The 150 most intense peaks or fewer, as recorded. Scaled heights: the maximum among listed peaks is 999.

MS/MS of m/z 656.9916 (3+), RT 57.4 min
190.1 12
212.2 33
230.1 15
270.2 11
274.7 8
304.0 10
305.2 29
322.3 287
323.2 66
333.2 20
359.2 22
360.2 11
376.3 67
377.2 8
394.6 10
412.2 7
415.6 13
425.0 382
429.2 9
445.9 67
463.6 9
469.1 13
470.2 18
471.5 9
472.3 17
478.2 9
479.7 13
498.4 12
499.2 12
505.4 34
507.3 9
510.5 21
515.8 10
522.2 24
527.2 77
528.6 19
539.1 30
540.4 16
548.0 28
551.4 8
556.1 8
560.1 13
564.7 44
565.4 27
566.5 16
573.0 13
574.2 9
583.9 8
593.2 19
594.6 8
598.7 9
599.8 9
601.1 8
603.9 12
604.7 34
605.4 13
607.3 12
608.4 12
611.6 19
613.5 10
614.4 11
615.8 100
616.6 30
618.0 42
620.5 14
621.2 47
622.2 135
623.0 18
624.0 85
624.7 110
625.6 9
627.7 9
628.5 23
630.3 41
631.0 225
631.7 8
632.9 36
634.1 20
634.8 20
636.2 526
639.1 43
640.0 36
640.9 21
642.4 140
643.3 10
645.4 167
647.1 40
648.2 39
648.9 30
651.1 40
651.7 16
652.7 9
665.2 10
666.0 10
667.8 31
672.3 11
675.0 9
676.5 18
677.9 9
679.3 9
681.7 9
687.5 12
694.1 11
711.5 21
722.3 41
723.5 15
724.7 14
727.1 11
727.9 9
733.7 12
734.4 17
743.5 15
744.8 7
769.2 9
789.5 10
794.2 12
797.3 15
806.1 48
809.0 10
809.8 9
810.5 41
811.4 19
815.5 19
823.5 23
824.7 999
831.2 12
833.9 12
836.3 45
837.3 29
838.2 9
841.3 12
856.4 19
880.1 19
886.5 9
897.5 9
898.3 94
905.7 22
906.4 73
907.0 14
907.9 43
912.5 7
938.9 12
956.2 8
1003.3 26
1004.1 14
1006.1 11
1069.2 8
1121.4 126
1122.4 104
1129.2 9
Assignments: 322.3 [y2 +FR], 425.0 [y7++], 624.7 [y11++], 359.2 [b1 +(+229.16)-E], 522.2 [b2 +Y], 722.3 [b4 +AE], 836.3 [b5 +N], 1121.4 [b8 +IGD], 667.8 [b10++ +GR], 711.5 [b11++ +S], 824.7 [b13++ +PE], 898.3 [b14++ +F], 615.8 [y11-NH3++ or y11-H2O++], 723.5 [b4 isotope], 837.3 [b5 isotope], 1122.4 [b8 isotope]
Top candidate: (+229.16)-EYAENIGDGRSPEFR (prob. 99%)
PTMs: a TMT 6/10/11-plex tag on the N-terminus; Formula: C82[13C]4H130N23[15N]O29; Theoretical neutral mass: 1967.9540 Da; Error: -0.5 ppm; Intensity explained: 40%; Bonds covered: 9 of 14; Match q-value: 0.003; Source protein: Beta-catenin-like protein 1 (Ctnnbl1, Q9CWL8); Residues: 535-549; Protein's organism: Mus musculus

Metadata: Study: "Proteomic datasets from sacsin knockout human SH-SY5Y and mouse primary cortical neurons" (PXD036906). Sample from Mus musculus. Proteolysis was carried out with trypsin. Fragmented by CID. Fragment m/z values are accurate only to about 0.5.